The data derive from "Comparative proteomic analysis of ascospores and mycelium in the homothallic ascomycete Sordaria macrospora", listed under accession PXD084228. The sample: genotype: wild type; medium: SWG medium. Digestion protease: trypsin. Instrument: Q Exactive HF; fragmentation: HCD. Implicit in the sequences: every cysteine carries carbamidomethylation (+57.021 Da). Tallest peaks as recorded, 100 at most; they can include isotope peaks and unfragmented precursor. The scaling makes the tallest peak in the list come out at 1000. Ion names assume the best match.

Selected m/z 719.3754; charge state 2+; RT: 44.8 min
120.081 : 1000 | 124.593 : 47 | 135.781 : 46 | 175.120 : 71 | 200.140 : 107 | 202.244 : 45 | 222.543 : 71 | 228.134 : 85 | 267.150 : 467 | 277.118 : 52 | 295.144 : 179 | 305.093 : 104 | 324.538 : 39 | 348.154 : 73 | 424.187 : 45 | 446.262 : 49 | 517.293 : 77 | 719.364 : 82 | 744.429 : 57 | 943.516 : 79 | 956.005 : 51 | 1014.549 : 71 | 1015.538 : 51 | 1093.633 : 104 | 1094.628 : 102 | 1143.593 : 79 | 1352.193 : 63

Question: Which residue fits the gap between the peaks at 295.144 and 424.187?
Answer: The interval measures 129.043 and matches glutamate (E), residue mass 129.043.

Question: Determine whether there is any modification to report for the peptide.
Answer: No modification to report.

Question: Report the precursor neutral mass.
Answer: 1436.736 Da, where the mass equals 2 times (m/z − 1.00728).

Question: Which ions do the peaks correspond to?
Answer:
- 120.081: F immonium
- 200.140: y2-H2O
- 228.134: int(QV)
- 267.150: a2
- 277.118: int(FE)
- 295.144: b2
- 348.154: int(FEA)
- 424.187: b3
- 446.262: y4
- 517.293: y5
- 744.429: y7
- 943.516: y9
- 1014.549: y10
- 1143.593: y11

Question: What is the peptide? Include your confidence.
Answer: {"FFEAAQVQADLAK": "99%"}